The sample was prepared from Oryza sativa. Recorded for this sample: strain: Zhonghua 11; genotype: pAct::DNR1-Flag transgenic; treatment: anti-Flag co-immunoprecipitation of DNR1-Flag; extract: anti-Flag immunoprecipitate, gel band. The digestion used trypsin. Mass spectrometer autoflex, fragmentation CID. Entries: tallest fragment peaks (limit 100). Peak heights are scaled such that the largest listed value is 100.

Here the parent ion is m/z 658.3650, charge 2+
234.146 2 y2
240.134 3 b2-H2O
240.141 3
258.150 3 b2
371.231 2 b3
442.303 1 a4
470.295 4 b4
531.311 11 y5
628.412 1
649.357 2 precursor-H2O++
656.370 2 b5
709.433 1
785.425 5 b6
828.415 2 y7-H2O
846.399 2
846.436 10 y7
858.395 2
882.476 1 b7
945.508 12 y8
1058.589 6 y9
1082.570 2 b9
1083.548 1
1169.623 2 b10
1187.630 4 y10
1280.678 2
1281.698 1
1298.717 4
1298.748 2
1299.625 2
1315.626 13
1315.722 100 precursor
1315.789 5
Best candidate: KEIVWEPSISK
Match confidence: near certain, 99%
Mods: none; Formula: C61H98N14O18; Theoretical neutral mass: 1314.7184 Da; Precursor mass error: -2.2 ppm; Matched intensity: 82%; Cleavages seen: 9 of 10; Species: Oryza sativa